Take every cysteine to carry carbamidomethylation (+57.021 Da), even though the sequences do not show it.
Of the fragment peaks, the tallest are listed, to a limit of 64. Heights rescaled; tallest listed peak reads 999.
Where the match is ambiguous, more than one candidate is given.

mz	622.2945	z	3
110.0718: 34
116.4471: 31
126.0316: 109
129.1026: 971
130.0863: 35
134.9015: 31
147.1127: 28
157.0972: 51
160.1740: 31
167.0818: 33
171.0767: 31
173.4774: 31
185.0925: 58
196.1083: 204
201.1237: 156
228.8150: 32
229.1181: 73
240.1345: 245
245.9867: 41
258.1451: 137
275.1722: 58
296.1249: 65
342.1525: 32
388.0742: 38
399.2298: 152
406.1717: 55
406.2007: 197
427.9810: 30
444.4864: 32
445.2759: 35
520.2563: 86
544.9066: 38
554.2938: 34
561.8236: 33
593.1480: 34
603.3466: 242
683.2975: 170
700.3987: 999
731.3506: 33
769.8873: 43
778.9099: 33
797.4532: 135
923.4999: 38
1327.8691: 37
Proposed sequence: VEKPSESSGS[+79.9663]PPGTGLQK (uncertain, 55%); or VEKPSESS[+79.9663]GSPPGTGLQK (outside chance, 10%); or VEKPSES[+79.9663]SGSPPGTGLQK (outside chance, 10%); or VEKPS[+79.9663]ESSGSPPGTGLQK (outside chance, 10%)
Annotated peaks under the best match: y1-H2O (129.1026); y1-NH3 (130.0863); y1 (147.1127); internal-PS-CO (157.0972); internal-PS-H2O (167.0818); internal-PS (185.0925); a2 (201.1237); b2 (229.1181); y2-NH3 (258.1451); y2 (275.1722); y8 2+ (399.2298); y4 (445.2759); internal-PGTGLQ (554.2938); y6 (603.3466); y7 (700.3987); y16-H3PO4 2+ (769.8873); y8 (797.4532); y10-H3PO4 (923.4999)

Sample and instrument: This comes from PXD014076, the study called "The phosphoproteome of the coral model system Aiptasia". Organism: Exaiptasia diaphana. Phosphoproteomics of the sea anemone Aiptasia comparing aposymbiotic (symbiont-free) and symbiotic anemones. Sample details: material: whole anemones; extract: TiO2 phosphopeptide enrichment after high pH fractionation. The proteins had been digested by trypsin. The peak lists were processed by MaxQuant, which moves fragments of known charge to their 1+ m/z.